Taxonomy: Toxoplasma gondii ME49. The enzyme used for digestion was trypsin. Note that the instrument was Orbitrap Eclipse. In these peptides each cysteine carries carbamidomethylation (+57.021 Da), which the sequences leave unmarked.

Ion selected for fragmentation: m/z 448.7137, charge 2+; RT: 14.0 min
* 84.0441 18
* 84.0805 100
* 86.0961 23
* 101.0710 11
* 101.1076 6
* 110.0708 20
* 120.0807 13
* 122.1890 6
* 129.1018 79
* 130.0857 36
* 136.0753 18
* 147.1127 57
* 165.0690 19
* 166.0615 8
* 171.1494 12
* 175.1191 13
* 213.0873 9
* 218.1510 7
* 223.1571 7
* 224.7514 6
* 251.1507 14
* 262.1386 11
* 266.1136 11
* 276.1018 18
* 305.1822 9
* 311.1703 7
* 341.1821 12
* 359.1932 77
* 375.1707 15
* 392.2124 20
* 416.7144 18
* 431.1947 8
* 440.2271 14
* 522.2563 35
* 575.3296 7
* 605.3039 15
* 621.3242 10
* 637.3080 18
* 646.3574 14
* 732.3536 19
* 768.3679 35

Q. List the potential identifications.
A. M(+15.99)QVYPDK
Match confidence: almost certain, 99%

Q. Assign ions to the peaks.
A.
84.0441  Imm-Q-NH3
84.0805  Imm-K-NH3
101.0710  Imm-Q
101.1076  Imm-K
129.1018  y1-H2O
130.0857  y1-NH3
136.0753  Imm-Y
147.1127  y1
262.1386  y2
276.1018  b2
311.1703  y5++
341.1821  y3-H2O
359.1932  y3
375.1707  b3
416.7144  precursor-CH4SO++
522.2563  y4
621.3242  y5
732.3536  y6-NH3

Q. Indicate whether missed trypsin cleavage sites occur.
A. It has none.

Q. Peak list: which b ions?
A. b2 and b3.